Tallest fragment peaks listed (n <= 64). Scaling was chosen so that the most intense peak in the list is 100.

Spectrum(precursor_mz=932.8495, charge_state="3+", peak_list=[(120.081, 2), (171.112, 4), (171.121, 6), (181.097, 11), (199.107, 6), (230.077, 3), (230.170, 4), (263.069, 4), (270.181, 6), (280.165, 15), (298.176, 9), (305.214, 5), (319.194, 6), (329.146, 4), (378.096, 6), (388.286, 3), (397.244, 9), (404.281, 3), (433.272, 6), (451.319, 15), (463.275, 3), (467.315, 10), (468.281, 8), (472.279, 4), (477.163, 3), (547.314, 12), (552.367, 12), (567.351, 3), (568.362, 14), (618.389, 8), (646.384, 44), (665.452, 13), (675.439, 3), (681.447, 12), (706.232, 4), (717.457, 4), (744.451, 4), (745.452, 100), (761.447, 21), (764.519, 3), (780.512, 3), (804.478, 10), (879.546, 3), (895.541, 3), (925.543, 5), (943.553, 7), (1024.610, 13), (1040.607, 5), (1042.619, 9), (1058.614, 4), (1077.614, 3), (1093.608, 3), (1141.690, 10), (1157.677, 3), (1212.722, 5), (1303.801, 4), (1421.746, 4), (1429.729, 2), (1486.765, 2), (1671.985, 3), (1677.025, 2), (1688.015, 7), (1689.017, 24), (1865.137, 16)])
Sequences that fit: unassigned

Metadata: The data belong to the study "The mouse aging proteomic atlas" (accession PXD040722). The biological source of the sample is Mus musculus. The sample: strain: C57BL/6J; genotype: wild type; mixed in run: ages 6, 15, 24 and 30 months. Proteins were subjected to digestion with trypsin. These spectra were measured on Orbitrap Fusion Lumos.